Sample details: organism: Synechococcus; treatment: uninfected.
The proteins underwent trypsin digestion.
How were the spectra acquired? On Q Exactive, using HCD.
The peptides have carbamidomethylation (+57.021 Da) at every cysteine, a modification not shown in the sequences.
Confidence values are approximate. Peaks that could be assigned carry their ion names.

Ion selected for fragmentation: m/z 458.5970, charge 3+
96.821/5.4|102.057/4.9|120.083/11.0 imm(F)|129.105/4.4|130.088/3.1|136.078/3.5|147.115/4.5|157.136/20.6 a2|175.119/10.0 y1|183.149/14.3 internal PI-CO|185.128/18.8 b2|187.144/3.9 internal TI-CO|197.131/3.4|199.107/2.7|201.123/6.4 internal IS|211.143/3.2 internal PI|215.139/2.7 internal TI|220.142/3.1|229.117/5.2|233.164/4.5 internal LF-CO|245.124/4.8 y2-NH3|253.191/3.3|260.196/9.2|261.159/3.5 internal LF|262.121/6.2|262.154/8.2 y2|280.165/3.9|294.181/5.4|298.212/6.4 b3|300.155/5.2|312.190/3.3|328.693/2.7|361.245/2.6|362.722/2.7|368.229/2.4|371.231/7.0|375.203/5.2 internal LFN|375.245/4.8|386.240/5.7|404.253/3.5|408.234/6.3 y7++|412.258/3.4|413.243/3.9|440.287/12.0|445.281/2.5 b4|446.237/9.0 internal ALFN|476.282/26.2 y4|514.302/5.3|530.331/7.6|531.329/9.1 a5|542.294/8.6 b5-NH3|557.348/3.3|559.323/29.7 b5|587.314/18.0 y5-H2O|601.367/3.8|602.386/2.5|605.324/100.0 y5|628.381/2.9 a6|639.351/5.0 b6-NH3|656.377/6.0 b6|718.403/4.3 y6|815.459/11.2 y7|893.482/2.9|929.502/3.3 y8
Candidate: IALFNPIETISR
Probability correct: 0.99
Elemental formula: C63H104N16O18
Matched intensity: 70%
Cleavages seen: 9 of 11
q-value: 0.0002
Precursor neutral mass: 1372.769 Da